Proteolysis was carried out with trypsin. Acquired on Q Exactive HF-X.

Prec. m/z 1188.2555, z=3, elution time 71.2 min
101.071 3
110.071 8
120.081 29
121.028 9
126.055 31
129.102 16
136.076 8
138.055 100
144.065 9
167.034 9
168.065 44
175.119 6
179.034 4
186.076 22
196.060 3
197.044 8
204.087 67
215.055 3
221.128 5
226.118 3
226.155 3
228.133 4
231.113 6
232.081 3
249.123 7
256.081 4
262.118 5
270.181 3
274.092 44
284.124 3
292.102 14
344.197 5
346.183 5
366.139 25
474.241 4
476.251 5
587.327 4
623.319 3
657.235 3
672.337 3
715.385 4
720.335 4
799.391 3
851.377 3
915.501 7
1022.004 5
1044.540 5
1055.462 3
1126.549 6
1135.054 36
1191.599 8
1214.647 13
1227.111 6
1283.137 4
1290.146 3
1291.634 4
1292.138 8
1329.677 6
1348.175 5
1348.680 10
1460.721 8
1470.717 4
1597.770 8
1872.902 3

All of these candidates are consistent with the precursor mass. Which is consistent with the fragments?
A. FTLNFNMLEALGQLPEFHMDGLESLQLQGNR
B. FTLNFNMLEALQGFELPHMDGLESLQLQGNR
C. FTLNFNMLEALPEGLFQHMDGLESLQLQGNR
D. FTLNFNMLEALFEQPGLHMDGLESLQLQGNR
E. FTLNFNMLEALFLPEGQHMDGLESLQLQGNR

Chosen: C (FTLNFNMLEALPEGLFQHMDGLESLQLQGNR).

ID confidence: 99%
Ions assigned: 101.071 Q immonium; 110.071 H immonium; 120.081 F immonium; 175.119 y1; 221.128 a2; 231.113 b2-H2O; 249.123 b2; 284.124 internal-PEG; 344.197 b3-H2O; 346.183 y3; 474.241 y4; 476.251 b4; 587.327 y5; 623.319 b5; 672.337 internal-PEGLFQ; 715.385 y6; 720.335 b6-NH3; 799.391 y14++; 851.377 b7-NH3; 915.501 y8; 1022.004 y18++; 1044.540 y9; 1126.549 y20-NH3++; 1135.054 y20++; 1191.599 y21++; 1214.647 y11; 1227.111 y22++; 1291.634 y23++; 1292.138 y23++ isotope; 1329.677 y12; 1348.175 y24++; 1348.680 y24++ isotope; 1460.721 y13; 1470.717 y26++; 1597.770 y14; 1872.902 y16